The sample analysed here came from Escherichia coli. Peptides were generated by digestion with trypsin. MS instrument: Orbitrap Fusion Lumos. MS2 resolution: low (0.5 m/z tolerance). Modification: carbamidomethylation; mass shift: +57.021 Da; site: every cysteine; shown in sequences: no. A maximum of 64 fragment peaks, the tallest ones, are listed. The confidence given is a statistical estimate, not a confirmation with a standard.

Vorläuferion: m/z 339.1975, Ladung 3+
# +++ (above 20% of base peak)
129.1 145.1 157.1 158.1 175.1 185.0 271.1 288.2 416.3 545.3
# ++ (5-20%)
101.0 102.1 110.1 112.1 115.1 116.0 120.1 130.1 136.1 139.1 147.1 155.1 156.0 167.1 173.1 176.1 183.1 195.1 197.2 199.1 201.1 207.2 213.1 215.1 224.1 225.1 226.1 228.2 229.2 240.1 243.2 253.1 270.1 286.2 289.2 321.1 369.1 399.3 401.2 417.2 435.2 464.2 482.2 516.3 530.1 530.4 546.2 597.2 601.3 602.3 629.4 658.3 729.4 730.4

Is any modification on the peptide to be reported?
No reportable modification.

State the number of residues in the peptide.
8 amino acid residues.

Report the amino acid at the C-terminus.
It is arginine (R).

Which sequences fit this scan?
* EEKLDILR (prob. 98%)

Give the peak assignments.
[(288.2, "y2+"), (175.1, "y1+"), (157.1, "y1-H2O+"), (145.1, "y2++"), (271.1, "y2-NH3+"), (401.2, "y3+"), (516.3, "y4+"), (369.1, "b3-H2O+"), (597.2, "b5-H2O+"), (629.4, "y5+")]

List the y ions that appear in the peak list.
y1, y2, y3, y4 and y5.

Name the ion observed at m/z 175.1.
m/z 175.1 is due to y1+, that is, the last residue (R), charge 1+.

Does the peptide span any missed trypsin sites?
1, namely after K3.